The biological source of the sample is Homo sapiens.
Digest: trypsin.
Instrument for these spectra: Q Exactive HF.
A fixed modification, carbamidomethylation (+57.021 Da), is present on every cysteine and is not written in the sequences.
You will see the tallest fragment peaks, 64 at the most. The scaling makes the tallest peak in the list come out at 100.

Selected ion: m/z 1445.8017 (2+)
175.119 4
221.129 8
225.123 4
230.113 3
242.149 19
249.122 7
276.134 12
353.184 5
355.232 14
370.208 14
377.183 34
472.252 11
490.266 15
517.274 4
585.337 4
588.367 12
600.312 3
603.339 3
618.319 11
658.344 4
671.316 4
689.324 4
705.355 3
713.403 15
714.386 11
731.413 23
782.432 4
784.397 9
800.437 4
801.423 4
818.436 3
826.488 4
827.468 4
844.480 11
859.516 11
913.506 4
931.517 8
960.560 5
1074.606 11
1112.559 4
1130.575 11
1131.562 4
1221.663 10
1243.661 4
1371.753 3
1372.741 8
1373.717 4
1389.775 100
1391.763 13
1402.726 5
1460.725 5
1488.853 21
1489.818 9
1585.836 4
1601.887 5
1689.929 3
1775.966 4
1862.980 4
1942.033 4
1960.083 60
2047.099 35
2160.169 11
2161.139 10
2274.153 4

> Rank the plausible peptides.
* TFQLQLLSPSSSIVPAFNTGTITQVIK [99%]

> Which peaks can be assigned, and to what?
- y13, 1389.775
- y19, 1960.083
- y20, 2047.099
- b3, 377.183
- b6, 731.413
- y14, 1488.853
- internal QL, 242.149
- b6-H2O, 713.403
- b4, 490.266
- internal LQL, 355.232
- internal QLQ, 370.208
- y5, 588.367
- internal FQ, 276.134
- b5, 618.319
- y21, 2160.169
- y10, 1074.606
- b7, 844.480
- b6-NH3, 714.386
- b4-H2O, 472.252
- y8, 859.516
- y11, 1221.663
- b8, 931.517
- y13-NH3, 1372.741
- a2, 221.129
- b2, 249.122
- y15, 1601.887
- b13, 1402.726
- y9, 960.560
- b8-H2O, 913.506
- y18, 1862.980
- b7-H2O, 826.488
- b7-NH3, 827.468
- y19-H2O, 1942.033
- internal FQLQ, 517.274
- y17, 1775.966
- b5-H2O, 600.312
- internal TQ, 230.113
- y13-H2O, 1371.753